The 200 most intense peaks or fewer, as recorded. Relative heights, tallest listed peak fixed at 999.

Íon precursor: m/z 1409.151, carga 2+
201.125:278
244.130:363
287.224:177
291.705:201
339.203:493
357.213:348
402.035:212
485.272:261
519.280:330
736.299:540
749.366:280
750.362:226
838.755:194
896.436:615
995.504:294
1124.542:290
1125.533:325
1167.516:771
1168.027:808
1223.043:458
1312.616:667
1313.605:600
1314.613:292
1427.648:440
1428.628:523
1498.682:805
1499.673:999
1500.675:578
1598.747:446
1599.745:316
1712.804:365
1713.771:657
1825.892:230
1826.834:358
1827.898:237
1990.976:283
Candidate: GVSLQPSC[Carbamidomethyl]YLDVADGMEVFTESDAVK
Certainty: very likely
Chemical formula: C121H189N29O44S2
Calculated mass: 2816.2885 Da
Share of listed intensity explained: 50%
Backbone bonds with an ion: 11 of 25
Protein match: NADH-quinone oxidoreductase (nqo3, A0A0D8FYQ4)
Protein's organism: Ferrimicrobium acidiphilum
Order taken from the database: G1-S3, P6-V12, G15-M16, T20-E21, S22-K26
Ions assigned:
ion	m/z
y5	519.28
y7	749.37
y8	896.44
y9	995.50
y10	1124.54
y12	1312.62
y13	1427.65
y14	1498.68
b3	244.13
b4	357.21
b5	485.27
b4-H2O	339.20
int. SL	201.13
int. PSC[Carbamidomethyl]YLD	736.30
y14 isotope	1499.67
y14 2nd isotope	1500.68

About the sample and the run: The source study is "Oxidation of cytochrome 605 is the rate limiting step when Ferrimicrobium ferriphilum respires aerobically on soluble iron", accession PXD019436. The sample under study is from Ferrimicrobium acidiphilum DSM 19497. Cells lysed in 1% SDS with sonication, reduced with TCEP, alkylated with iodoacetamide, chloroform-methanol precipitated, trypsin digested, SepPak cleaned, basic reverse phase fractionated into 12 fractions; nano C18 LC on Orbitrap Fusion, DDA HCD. Experimental condition: strain: DSM 19497; material: cells. Enzyme: trypsin. These are HCD spectra acquired on Orbitrap Fusion.